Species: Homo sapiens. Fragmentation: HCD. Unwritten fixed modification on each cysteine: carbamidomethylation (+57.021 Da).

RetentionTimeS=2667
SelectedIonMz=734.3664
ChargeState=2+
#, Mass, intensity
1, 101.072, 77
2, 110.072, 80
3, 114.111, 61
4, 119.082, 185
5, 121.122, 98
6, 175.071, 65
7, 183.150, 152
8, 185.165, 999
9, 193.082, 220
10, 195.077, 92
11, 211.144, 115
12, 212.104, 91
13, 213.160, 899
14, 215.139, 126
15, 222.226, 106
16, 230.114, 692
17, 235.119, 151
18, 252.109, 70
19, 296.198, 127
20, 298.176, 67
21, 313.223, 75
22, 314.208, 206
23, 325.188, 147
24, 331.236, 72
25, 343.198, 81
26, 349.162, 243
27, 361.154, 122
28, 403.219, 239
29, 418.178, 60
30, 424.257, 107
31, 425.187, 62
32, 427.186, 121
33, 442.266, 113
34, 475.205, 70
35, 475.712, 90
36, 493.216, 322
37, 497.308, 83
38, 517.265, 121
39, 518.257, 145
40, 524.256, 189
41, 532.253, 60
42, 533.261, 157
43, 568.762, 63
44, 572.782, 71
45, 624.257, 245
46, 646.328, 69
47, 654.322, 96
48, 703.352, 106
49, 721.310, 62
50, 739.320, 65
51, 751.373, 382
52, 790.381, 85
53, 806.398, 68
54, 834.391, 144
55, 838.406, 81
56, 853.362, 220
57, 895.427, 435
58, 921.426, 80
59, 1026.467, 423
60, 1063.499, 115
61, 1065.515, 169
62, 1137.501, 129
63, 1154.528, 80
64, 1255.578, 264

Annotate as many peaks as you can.
185.17 -> a2, 213.16 -> b2, 230.11 -> internal TQ, 895.43 -> y9, 1026.47 -> y10, 751.37 -> y7, 1255.58 -> y12, 349.16 -> internal PHN, 403.22 -> y4, 193.08 -> y2, 314.21 -> b3, 524.26 -> b10-H2O 2+, 1065.52 -> b10, 533.26 -> b10 2+, 183.15 -> internal PI-CO, 235.12 -> internal PH, 325.19 -> internal NPI, 1137.50 -> y11-NH3, 296.20 -> b3-H2O, 215.14 -> internal LT, 361.15 -> internal TQM, 517.27 -> y5, 211.14 -> internal PI, 442.27 -> b4, 424.26 -> b4-H2O, 654.32 -> y6, 212.10 -> internal NP, 838.41 -> y8, 343.20 -> internal LTQ, 110.07 -> imm. H, 1154.53 -> y11, 101.07 -> imm. Q, 572.78 -> b11-H2O 2+, 252.11 -> internal HN, 646.33 -> internal PHNPIS, 298.18 -> internal PIS, 175.07 -> y2-H2O, 568.76 -> y11-H2O 2+, 418.18 -> internal TQMG

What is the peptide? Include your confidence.
VLTQMGSPHNPISS - 0.99

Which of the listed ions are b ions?
b2, b3, b4 and b10.

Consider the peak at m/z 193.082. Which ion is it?
For m/z 193.082, the assignment is y2: the last 2 residues (SS), charge 1+.